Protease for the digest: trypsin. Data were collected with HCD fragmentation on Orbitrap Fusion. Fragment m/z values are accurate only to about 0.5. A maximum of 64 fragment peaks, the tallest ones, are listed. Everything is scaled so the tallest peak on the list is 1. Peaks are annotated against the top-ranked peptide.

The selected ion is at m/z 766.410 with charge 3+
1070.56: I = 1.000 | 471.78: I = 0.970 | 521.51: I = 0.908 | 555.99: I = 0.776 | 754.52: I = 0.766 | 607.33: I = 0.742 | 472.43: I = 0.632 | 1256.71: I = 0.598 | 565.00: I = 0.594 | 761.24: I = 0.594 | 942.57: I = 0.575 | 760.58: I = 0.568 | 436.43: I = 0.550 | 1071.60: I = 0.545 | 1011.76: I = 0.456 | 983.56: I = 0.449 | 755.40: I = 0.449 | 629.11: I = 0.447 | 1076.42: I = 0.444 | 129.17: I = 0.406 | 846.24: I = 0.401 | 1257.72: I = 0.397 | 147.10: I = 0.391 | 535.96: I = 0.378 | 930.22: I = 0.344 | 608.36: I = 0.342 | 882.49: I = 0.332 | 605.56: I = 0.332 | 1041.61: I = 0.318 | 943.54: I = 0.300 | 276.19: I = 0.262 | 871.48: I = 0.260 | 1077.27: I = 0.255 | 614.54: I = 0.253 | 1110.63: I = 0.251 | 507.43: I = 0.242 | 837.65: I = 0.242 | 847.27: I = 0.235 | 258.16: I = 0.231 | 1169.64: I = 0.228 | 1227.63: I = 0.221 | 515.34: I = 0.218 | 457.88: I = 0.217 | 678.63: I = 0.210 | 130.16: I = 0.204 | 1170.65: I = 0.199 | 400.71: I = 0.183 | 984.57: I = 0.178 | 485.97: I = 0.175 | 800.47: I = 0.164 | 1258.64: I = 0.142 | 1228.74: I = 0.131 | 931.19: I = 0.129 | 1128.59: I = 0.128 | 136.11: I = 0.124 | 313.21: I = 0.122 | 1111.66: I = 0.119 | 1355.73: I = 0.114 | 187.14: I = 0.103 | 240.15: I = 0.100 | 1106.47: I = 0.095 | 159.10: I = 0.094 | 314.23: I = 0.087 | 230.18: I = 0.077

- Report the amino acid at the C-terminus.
  The residue is lysine (K).

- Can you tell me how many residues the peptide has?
  21 residues in total.

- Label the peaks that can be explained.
  147.10 (y1), 276.19 (y2), 607.33 (y5), 754.52 (y6), 882.49 (y7), 983.56 (y8), 1070.56 (y9), 535.96 (y9^2), 1169.64 (y10), 1256.71 (y11), 629.11 (y11^2), 1355.73 (y12), 678.63 (y12^2), 800.47 (b7), 400.71 (b7^2), 871.48 (b8), 436.43 (b8^2), 942.57 (b9), 471.78 (b9^2), 521.51 (b10^2), 1128.59 (b11), 565.00 (b11^2), 1227.63 (b12), 614.54 (b12^2), 515.34 (b15^3), 846.24 (b16^2), 930.22 (b18^2), 1011.76 (b19^2), 1076.42 (b20^2), 129.17 (y1-H2O), 258.16 (y2-H2O), 1110.63 (b11-H2O), 605.56 (b12-H2O^2), 1041.61 (b10 or y19^2), 760.58 (p-H2O^3), 136.11 (imm(Y)), 608.36 (y5 iso1), 755.40 (y6 iso1), 943.54 (b9 iso1), 984.57 (y8 iso1), 1071.60 (y9 iso1), 1111.66 (b11-H2O iso1), 1170.65 (y10 iso1), 1228.74 (b12 iso1), 1257.72 (y11 iso1)

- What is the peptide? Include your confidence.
  KSREDLAAAVSVSTKFPAYEK
Confidence: 99%
Close rivals: none in contention

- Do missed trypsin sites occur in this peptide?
  Yes, 3: after K1, R3 and K15.